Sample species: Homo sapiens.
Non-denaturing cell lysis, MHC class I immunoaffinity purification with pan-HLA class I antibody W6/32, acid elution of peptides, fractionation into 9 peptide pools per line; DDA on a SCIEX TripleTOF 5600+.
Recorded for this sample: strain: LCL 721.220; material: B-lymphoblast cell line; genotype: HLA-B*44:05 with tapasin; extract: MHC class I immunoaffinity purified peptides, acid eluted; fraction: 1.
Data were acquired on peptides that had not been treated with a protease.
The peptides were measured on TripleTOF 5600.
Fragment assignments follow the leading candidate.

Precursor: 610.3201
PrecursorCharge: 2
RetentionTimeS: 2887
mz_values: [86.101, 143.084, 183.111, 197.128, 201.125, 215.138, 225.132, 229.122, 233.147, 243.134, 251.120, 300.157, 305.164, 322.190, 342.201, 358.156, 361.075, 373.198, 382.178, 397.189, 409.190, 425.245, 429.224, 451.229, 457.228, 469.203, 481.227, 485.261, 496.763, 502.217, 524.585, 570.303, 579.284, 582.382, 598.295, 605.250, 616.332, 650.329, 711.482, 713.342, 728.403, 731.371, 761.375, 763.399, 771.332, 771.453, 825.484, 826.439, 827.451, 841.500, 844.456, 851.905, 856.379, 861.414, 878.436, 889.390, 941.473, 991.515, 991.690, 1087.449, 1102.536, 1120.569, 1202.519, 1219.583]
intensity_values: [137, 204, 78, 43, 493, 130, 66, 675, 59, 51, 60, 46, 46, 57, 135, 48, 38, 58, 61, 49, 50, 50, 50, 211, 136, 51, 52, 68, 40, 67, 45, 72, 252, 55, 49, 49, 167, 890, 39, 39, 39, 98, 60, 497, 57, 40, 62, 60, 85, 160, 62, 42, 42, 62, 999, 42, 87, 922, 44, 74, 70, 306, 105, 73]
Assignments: 322.190 -> y2 +RF, 451.229 -> y3 +E, 579.284 -> y4 +Q, 650.329 -> y5 +A, 763.399 -> y6 +I, 878.436 -> y7 +D, 991.515 -> y8 +I, 1120.569 -> y9 +E, 229.122 -> b2 +VE, 342.201 -> b3 +I, 457.228 -> b4 +D, 570.303 -> b5 +I, 305.164 -> y2-NH3, 373.198 -> y6-H2O^2, 861.414 -> y7-NH3, 1102.536 -> y9-H2O, 201.125 -> a2, 215.138 -> internal EI-CO, 243.134 -> internal EI, 300.157 -> internal DIA
Candidates:
1. VEIDIAQERF [very high]
PTMs: none | Elemental formula: C54H86N14O18 | Precursor mass error: +1.0 ppm | Bonds covered: 8 of 9 | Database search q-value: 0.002 | Taxon: Homo sapiens